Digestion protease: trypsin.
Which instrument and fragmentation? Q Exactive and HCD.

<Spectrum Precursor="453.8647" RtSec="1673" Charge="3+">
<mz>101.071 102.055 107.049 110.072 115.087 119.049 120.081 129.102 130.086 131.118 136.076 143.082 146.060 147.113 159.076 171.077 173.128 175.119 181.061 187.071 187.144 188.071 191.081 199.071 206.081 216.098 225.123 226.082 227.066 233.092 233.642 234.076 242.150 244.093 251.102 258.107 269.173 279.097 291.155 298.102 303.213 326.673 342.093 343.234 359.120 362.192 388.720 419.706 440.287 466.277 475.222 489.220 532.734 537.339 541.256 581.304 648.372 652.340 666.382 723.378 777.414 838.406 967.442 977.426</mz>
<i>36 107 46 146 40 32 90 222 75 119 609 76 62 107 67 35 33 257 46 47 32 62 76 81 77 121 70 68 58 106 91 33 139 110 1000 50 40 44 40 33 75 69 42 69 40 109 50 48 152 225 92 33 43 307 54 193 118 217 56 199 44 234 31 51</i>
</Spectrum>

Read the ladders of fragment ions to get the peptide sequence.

Precursor neutral mass is 1358.572 Da (m/z 453.8647, charge state 3+).

Take water plus a proton (19.018) as the start and read the y series from the C-terminus:
y1 175.119: +156.101 = R
y2 303.213: +128.094 = K
y3 466.277: +163.064 = Y
y4 581.304: +115.027 = D
y5 652.340: +71.036 = A
y6 723.378: +71.038 = A
y7 838.406: +115.028 = D
y8 967.442: +129.036 = E
The last y ion falls 392.14 short of MH+, which corresponds to a stretch of undetermined residues

Sequence with mass gaps: (392.14 Da)EDAADYKR.

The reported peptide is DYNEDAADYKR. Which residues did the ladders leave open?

392.14 Da is DYN, whose residues add up to 392.133.
The peptide's calculated mass is 1358.574 Da.

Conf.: almost certain, 99%
Ions assigned:
Imm-E: 102.055
int. AA-CO: 115.087
Imm-Y: 136.076
int. AA: 143.082
int. DA-CO: 159.076
y1: 175.119
int. DA: 187.071
int. NE-CO: 216.098
int. NE-H2O: 226.082
y3^2: 233.642
int. NE: 244.093
a2: 251.102
int. DAA: 258.107
b2: 279.097
y4^2: 291.155
y2: 303.213
y5^2: 326.673
int. NED: 359.120
y6^2: 362.192
y7^2: 419.706
y3: 466.277
y8-H2O^2: 475.222
y9-NH3^2: 532.734
y4: 581.304
y5: 652.340
y6: 723.378
y7: 838.406
y8: 967.442